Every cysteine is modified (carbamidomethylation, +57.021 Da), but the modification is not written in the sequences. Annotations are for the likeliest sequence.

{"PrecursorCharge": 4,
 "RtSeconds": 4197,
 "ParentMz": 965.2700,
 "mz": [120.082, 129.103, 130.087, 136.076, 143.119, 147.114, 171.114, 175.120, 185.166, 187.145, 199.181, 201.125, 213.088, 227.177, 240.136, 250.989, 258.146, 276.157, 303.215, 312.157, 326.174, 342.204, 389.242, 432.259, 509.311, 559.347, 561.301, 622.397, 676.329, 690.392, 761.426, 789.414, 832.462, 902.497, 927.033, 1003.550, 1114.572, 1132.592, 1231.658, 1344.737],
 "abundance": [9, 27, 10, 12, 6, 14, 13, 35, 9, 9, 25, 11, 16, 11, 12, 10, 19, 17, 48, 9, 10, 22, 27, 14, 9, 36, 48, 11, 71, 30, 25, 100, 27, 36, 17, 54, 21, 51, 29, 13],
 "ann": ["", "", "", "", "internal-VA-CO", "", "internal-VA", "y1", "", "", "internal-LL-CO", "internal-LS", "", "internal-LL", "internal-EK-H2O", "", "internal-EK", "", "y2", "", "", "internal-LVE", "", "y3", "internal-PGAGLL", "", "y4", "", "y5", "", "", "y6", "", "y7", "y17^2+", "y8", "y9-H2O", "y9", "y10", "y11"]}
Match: (+42.01)-PDDKVHKLLSRVAESCKPGAGLLLVETLLDEEKR (prob. 0.90)
PTMs: acetylation on the N-terminus | Chemical formula: C168H285N47O54S | Error: -5.5 ppm | Cleavages seen: 12 of 33 | Species: Homo sapiens | Precursor neutral mass: 3857.051 Da | Order not shown by the fragments: P1-K17, P18-L23

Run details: The sample was prepared from Homo sapiens. Fragmented using HCD.